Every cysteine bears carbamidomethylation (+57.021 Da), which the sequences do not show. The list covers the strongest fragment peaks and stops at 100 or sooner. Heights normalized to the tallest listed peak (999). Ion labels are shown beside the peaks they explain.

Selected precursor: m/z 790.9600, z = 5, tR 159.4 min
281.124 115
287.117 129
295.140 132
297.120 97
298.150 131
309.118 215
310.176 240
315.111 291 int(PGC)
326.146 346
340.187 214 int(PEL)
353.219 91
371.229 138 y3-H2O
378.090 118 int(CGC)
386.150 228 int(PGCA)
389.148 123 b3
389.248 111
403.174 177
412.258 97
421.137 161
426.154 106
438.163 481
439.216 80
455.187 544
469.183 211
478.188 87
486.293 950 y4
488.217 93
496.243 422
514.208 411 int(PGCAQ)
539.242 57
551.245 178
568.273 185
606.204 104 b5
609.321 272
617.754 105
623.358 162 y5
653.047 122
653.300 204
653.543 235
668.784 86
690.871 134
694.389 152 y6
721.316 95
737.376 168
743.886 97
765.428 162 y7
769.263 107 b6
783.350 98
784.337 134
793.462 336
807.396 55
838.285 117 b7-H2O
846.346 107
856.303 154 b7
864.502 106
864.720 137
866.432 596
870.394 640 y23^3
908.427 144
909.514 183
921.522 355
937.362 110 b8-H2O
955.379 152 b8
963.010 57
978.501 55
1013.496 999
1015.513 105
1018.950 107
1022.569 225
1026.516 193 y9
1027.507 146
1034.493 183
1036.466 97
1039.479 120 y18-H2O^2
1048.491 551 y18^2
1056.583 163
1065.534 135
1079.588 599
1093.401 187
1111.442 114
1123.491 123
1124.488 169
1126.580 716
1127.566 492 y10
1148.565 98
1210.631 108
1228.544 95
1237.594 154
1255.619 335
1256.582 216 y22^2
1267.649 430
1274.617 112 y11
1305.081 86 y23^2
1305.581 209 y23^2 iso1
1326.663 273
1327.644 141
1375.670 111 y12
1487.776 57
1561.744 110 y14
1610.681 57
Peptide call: DLCGCYSVSSVLPGCAQPWNHGETFTCTAAHPELK isolated at M+1
Conf.: 80%
Not ruled out: DLCGCYSVSSVLPGCAQ(+0.98)PWNHGETFTCTAAHPELK (5%)
The extra dalton could be deamidation or an isotope peak.
Neutral mass: 3949.764 Da (M+1 peak)

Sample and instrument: The sample was obtained from Homo sapiens. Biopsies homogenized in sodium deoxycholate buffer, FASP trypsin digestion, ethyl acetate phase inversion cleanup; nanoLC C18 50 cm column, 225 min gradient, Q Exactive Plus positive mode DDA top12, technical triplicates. Peptides were generated by digestion with trypsin. Ion dissociation was performed by HCD.